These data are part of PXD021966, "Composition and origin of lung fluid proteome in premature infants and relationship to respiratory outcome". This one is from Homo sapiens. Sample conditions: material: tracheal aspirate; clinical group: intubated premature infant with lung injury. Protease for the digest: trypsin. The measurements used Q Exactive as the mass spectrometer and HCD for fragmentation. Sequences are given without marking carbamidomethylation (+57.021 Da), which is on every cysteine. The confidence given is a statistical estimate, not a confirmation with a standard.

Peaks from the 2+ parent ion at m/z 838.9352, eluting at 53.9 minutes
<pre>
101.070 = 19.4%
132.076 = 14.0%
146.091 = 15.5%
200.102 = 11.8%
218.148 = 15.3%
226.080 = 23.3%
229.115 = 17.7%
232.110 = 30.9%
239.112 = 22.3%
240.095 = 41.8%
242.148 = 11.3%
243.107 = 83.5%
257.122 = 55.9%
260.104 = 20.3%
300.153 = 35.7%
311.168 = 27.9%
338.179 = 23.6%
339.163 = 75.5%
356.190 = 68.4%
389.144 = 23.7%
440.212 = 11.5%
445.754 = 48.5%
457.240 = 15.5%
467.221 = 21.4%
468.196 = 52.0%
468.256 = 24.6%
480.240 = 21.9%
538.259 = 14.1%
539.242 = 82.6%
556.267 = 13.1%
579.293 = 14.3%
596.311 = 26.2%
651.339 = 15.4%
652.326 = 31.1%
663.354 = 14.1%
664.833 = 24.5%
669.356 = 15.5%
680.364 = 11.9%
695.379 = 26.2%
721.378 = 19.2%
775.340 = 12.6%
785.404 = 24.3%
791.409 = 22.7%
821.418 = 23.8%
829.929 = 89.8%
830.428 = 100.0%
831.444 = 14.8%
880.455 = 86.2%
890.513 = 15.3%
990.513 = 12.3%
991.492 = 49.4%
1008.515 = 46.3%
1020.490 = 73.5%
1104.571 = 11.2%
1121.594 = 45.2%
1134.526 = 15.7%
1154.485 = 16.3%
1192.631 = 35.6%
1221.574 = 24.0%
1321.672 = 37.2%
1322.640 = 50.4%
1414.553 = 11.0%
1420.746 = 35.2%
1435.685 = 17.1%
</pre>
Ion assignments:
468.256	y4
596.311	y5 +Q
695.379	y6 +V
880.455	y8 +GQ
1008.515	y9 +Q
1121.594	y10 +L
1192.631	y11 +A
1321.672	y12 +E
1420.746	y13 +V
257.122	b2 +QQ
356.190	b3 +V
556.267	b5 +EA
669.356	b6 +L
200.102	y2-H2O
991.492	y9-NH3
1104.571	y10-NH3
239.112	b2-H2O
240.095	b2-NH3
338.179	b3-H2O
339.163	b3-NH3
467.221	b4-H2O
538.259	b5-H2O
539.242	b5-NH3
651.339	b6-H2O
652.326	b6-NH3
664.833	b12-H2O++
721.378	b13-H2O++
785.404	b14-H2O++
101.070	a1
829.929	p-H2O++
830.428	p-NH3++
229.115	internal VE
242.148	internal LQ
300.153	internal VEA
Possible peptides:
* QQVEALQGQVQHLQA: 99%
PTMs: none
Cleavages seen: 9 of 14
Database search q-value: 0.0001